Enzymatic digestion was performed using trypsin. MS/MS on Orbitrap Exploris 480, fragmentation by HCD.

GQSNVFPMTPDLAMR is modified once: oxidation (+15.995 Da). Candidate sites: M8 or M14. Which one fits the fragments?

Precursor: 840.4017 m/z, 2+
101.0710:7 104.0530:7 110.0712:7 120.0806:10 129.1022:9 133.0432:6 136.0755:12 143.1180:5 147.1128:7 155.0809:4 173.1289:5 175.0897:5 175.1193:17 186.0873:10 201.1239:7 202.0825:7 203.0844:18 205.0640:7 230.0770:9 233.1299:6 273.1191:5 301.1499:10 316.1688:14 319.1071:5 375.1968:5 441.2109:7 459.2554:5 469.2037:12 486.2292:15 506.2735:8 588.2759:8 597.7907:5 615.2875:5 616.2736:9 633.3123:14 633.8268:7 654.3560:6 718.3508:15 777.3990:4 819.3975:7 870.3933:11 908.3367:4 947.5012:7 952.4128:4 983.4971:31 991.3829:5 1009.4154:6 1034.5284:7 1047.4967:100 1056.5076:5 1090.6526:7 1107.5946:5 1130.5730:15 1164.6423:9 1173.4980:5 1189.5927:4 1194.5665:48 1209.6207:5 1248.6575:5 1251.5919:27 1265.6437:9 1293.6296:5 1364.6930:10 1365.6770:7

M14 is the site: GQSNVFPMTPDLAM[+15.9949]R. The fragment evidence, y4 at 506.2735, y6 at 718.3508 and y7 at 819.3975, agrees with M14 but not with M8.

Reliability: 0.99
Ions assigned: y9 = 1047.4967; y10 = 1194.5665; y9-CH4SO = 983.4971; y1 = 175.1193; y6 = 718.3508; b5 = 486.2292; y10-CH4SO = 1130.5730; b5-NH3 = 469.2037; imm. F = 120.0806; SNV internal = 301.1499; b2 = 186.0873; b6-NH3 = 616.2736; y4 = 506.2735; imm. M = 104.0530; SN internal = 202.0825; y7 = 819.3975; imm. Q = 101.0710; y6-CH4SO = 654.3560; y11 = 1293.6296; y10 2+ = 597.7907; b3 = 273.1191; b6-H2O = 615.2875